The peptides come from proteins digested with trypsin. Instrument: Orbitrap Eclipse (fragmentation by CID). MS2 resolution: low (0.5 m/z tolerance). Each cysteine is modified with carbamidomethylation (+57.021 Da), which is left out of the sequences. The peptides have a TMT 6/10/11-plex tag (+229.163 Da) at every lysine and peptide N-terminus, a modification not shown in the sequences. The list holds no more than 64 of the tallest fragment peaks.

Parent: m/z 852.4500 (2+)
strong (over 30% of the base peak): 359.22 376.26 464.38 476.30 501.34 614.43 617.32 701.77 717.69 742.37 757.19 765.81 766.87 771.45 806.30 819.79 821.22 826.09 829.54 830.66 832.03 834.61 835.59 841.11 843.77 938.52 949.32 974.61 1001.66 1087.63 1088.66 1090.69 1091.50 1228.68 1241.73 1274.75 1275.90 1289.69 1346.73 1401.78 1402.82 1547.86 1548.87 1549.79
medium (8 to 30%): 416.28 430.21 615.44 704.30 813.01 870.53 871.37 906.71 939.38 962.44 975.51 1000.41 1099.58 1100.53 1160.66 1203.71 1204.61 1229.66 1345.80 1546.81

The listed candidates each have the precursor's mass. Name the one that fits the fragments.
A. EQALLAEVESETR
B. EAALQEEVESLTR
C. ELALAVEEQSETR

The answer is B. Counting the matched b and y ions gives 2 for A, 16 for B and 3 for C.

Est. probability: 0.99
Peak annotations: y4 476.30 | y6 704.30 | y8 962.44 | y9 1090.69 | y10 1203.71 | y11 1274.75 | y12 1345.80 | b1 359.22 | b2 430.21 | b3 501.34 | b4 614.43 | b5 742.37 | b6 871.37 | b7 1000.41 | b8 1099.58 | b9 1228.68 | p-H2O++ 843.77 | y9 iso1 1091.50 | b9 iso1 1229.66